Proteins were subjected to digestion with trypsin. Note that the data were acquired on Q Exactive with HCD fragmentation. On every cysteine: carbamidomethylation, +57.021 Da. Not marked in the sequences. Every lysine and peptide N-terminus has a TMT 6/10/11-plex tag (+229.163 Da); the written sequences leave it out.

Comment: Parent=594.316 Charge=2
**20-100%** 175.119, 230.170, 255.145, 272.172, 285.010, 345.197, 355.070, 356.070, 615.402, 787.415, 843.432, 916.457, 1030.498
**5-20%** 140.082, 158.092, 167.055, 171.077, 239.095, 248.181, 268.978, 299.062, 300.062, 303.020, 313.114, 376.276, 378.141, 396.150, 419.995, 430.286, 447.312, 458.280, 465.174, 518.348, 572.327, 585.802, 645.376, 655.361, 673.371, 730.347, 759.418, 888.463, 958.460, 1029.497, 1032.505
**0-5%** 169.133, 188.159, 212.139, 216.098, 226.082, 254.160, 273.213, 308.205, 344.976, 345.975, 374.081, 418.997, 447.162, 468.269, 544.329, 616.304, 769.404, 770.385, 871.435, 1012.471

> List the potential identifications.
DLNTNEPR, probability 0.99

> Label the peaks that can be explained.
158.092 y1-NH3; 175.119 y1; 216.098 int NT; 230.170 whole tag; 254.160 y2-H2O; 255.145 y2-NH3; 272.172 y2; 345.197 b1; 430.286 a2; 458.280 b2; 544.329 a3; 572.327 b3; 585.802 precursor-NH3 2+; 616.304 y5; 645.376 a4; 655.361 b4-H2O; 673.371 b4; 730.347 y6; 759.418 a5; 769.404 b5-H2O; 770.385 b5-NH3; 787.415 b5; 843.432 y7; 888.463 a6; 916.457 b6

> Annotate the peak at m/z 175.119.
mz=175.119; ion=y1; description=the last residue (R), charge 1+

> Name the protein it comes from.
Spectrin alpha chain, erythrocytic 1 (SPTA1, P02549), residues 1126 to 1133.